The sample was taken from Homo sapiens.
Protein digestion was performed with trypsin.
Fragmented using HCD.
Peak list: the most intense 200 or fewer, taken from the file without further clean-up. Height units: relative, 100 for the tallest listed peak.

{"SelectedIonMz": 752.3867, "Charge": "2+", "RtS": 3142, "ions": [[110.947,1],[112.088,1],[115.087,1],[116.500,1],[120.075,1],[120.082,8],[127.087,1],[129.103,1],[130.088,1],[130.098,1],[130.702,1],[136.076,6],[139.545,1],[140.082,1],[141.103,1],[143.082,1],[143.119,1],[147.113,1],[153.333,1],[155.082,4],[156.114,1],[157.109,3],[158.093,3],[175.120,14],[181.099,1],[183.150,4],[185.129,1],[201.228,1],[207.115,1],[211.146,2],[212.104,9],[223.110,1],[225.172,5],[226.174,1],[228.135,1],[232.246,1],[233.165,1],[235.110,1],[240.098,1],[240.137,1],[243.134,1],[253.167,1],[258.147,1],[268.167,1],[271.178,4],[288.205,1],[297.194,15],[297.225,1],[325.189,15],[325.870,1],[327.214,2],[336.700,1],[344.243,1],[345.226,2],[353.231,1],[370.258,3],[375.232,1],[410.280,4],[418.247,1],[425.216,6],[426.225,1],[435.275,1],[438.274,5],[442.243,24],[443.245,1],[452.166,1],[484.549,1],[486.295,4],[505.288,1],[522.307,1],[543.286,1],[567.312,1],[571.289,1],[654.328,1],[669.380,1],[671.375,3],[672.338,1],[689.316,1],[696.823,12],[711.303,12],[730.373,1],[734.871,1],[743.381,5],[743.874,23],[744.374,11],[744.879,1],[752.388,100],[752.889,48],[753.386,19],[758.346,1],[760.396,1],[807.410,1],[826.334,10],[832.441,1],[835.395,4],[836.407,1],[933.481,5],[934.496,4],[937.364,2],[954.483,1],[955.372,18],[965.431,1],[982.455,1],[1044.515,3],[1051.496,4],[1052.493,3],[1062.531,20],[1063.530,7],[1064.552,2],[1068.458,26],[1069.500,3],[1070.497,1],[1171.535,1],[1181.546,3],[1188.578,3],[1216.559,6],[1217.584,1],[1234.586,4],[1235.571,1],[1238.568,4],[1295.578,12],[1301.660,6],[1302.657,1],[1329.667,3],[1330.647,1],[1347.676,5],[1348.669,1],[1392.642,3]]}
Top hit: RLGDETYFSFLR
Estimated confidence: almost certain, 99%
PTMs: none; Calculated monoisotopic mass: 1502.7518 Da; Error: +4.7 ppm; Cleavages seen: 11 of 11; Protein match: Aminopeptidase O (AOPEP, Q8N6M6); Residues: 599-610; Protein's organism: Homo sapiens; Observed mass: 1502.759 Da; Residues the ladder does not order: none
Peak identities: 112.088 = imm(R-NH3), 120.082 = imm(F), 136.076 = imm(Y), 157.109 = y(1)-H2O, 158.093 = y(1)-NH3, 175.120 = y(1), 207.115 = FS-CO internal, 235.110 = FS internal, 253.167 = b(2)-NH3, 271.178 = y(2)-NH3, 288.205 = y(2), 327.214 = b(3), 418.247 = y(3)-NH3, 425.216 = b(4)-NH3, 435.275 = y(3), 442.243 = b(4), 443.245 = b(4) isotope, 505.288 = y(4)-NH3, 522.307 = y(4), 571.289 = b(5), 654.328 = b(6)-H2O, 669.380 = y(5), 672.338 = b(6), 743.381 = p-H2O²⁺, 743.874 = p-NH3²⁺, 744.374 = p-NH3²⁺ isotope, 744.879 = p-NH3²⁺ 2nd isotope, 752.388 = p²⁺, 752.889 = p²⁺ isotope, 753.386 = p²⁺ 2nd isotope, 807.410 = a(7), 832.441 = y(6), 835.395 = b(7), 933.481 = y(7), 965.431 = b(8)-NH3, 982.455 = b(8), 1044.515 = y(8)-H2O, 1051.496 = b(9)-H2O, 1052.493 = b(9)-H2O isotope, 1062.531 = y(8), 1063.530 = y(8) isotope, 1069.500 = b(9), 1070.497 = b(9) isotope, 1188.578 = a(10), 1216.559 = b(10), 1234.586 = y(10), 1301.660 = a(11), 1302.657 = a(11) isotope, 1329.667 = b(11), 1330.647 = y(11)-NH3, 1347.676 = y(11), 1348.669 = y(11) isotope